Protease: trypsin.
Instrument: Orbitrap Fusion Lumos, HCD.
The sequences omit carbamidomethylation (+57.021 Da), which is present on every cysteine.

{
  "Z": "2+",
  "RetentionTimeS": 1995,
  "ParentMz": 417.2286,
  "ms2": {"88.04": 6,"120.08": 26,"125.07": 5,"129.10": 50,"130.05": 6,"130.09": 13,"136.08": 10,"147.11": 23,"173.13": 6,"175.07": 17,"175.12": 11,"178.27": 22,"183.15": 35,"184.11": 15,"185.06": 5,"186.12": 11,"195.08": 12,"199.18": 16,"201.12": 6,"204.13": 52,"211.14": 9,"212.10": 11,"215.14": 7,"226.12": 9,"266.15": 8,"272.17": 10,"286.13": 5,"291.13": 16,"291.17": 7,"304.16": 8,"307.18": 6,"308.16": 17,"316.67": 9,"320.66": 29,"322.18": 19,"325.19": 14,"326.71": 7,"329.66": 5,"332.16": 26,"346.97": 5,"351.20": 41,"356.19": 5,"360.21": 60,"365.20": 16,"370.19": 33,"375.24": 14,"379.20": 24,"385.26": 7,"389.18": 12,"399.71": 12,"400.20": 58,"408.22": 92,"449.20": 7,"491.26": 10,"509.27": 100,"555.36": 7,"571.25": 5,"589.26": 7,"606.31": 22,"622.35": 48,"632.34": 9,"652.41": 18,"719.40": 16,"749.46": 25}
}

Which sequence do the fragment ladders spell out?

Since the precursor at m/z 417.2286 has charge 2+, its neutral mass is 832.443 Da.

Here is the y series, read from the C-terminus and starting from water plus a proton (19.018):
y1 147.11: +128.09 = K
y2 204.13: +57.02 = G
y3 351.20: +147.07 = F
y4 408.22: +57.02 = G
y5 509.27: +101.05 = T
y6 622.35: +113.08 = L/I
y7 719.40: +97.05 = P
Remaining mass between the last y ion and MH+: 114.05 = N

b ions, from the N-terminus, starting at a proton (1.007):
b2 212.10: +211.09 = tentatively N + P, order unknown
b3 325.19: +113.09 = L/I

matched_peptide = NPITGFGK; calculated_mass = 832.444 Da. Caveat: nothing in these steps tells L from I.

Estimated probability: 99%
Interpreted peaks: F immonium at 120.08, y1-H2O at 129.10, y1-NH3 at 130.09, y1 at 147.11, internal PI-CO at 183.15, a2 at 184.11, y2-H2O at 186.12, b2-NH3 at 195.08, y2 at 204.13, internal PI at 211.14, b2 at 212.10, internal IT at 215.14, b3-H2O at 307.18, b3-NH3 at 308.16, b3 at 325.19, y3 at 351.20, y7^2 at 360.21, y4 at 408.22, y5-H2O at 491.26, y5 at 509.27, y6 at 622.35, y7 at 719.40